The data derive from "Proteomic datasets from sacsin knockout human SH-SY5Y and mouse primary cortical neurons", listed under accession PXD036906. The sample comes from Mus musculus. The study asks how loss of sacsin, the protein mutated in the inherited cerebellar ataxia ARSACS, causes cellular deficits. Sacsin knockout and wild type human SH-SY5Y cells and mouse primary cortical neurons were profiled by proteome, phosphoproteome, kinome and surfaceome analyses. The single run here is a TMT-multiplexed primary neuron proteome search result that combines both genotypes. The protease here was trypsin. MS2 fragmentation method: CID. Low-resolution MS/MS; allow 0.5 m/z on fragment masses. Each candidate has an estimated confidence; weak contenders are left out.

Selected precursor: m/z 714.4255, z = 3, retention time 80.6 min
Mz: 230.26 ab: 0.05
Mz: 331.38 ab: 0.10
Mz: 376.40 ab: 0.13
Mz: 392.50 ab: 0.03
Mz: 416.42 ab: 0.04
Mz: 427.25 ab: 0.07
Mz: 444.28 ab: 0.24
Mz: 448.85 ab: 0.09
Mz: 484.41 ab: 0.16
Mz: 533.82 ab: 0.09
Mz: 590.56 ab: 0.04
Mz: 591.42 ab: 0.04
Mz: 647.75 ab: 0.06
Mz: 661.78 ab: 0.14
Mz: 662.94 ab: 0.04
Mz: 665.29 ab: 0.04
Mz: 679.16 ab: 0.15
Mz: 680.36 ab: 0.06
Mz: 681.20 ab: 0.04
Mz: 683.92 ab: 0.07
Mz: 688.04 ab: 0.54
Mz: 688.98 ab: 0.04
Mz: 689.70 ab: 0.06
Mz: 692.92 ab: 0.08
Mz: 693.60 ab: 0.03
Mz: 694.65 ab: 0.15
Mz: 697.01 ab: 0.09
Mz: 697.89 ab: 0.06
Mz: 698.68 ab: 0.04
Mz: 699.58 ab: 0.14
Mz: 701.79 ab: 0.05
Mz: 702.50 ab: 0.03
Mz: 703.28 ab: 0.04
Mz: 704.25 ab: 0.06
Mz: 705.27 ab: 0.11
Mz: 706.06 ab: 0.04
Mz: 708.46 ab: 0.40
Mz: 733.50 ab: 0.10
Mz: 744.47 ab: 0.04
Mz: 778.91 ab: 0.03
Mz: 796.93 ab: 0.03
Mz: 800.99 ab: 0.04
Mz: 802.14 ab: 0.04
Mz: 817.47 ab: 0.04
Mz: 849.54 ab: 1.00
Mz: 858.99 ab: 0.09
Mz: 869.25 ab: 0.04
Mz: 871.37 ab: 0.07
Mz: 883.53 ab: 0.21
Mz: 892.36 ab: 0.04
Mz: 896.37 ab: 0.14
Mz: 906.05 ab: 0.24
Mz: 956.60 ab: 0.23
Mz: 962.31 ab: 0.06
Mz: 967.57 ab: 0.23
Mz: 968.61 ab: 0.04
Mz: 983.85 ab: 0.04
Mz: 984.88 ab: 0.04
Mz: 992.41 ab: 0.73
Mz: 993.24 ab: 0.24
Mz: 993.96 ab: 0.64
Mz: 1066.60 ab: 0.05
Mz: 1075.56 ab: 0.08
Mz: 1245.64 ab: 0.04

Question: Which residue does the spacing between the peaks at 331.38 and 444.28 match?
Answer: Observed difference: 112.90. Matching residue: leucine or isoleucine (L/I). Residue mass: 113.08.

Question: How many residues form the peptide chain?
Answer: Residues: 13.

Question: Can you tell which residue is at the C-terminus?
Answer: Lysine, i.e. K.

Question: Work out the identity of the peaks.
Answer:
* 331.38 = b1
* 376.40 = y1
* 416.42 = a2
* 444.28 = b2
* 448.85 = y3++
* 484.41 = y4++
* 533.82 = y5++
* 590.56 = y6++
* 708.46 = prec-H2O+++
* 733.50 = y2
* 800.99 = y10++
* 849.54 = y11++
* 883.53 = b12++
* 896.37 = y3
* 906.05 = y12++
* 962.31 = b7
* 967.57 = y4
* 968.61 = y4 isotope
* 1066.60 = y5
* 1075.56 = b8
* 1245.64 = b10

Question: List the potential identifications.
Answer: [TMT6plex]-TLPSSSC[Carbamidomethyl]LVAYK[TMT6plex]K[TMT6plex] (99%)

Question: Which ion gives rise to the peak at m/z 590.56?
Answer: m/z: 590.56 | Ion: y6++ | Description: the last 6 residues (LVAYKK), charge 2+